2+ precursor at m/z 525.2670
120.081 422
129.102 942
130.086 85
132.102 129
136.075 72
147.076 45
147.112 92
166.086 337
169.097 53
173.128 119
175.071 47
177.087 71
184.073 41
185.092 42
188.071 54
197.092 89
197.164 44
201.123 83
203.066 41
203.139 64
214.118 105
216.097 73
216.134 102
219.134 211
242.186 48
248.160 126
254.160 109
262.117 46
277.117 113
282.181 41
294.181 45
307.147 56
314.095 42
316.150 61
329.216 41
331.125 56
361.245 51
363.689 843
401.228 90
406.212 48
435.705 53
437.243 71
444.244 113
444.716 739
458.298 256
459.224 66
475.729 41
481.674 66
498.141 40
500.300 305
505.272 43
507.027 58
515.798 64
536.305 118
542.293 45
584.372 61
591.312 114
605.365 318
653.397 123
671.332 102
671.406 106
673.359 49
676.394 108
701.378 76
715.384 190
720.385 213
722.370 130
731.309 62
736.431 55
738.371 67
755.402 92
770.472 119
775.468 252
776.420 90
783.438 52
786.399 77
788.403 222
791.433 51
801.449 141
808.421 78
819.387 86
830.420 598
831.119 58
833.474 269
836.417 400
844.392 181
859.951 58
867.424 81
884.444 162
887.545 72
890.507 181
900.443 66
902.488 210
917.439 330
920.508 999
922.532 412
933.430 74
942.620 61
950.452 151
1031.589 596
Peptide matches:
  VNNGEKLEF (near certain, 99%)
Modified residues: none
Precursor mass error: +0.5 ppm
Explained intensity: 16%
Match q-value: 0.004
Protein match: Splicing factor 3B subunit 3 (SF3B3, Q15393)
Neutral mass: 1048.519 Da
Stretches of unproven order: G4-E5, K6-L7
Peak labels: {"immonium F": 120.081, "y7": 836.417, "y1": 166.086, "b8": 884.444, "y8": 950.452, "y6": 722.370, "y4": 536.305, "y2-H2O": 277.117, "b2": 214.118, "b7": 755.402, "b2-NH3": 197.092, "y7-NH3": 819.387, "b8-NH3": 867.424, "y8-NH3": 933.430, "b7-NH3": 738.371, "y8²⁺": 475.729}
Probably mixed in: KSIDFPLTK [z=2] - y1 147.112, b2 216.134, y2 248.160, b3 329.216, y3 361.245, b4 444.244, y4 458.298, b5 591.312, y5 605.365, y6 720.385, b7 801.449, y7 833.474, y8 920.508

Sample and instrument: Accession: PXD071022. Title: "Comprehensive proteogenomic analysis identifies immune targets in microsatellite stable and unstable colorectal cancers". Sample origin: Homo sapiens. Sample conditions: material: primary tumor tissue (colon); clinical group: gastrointestinal stromal tumor; extract: HLA class I peptides (W6/32 immunoprecipitation). No protease digestion was performed before the peptides were measured. The measurements were made on Orbitrap Ascend.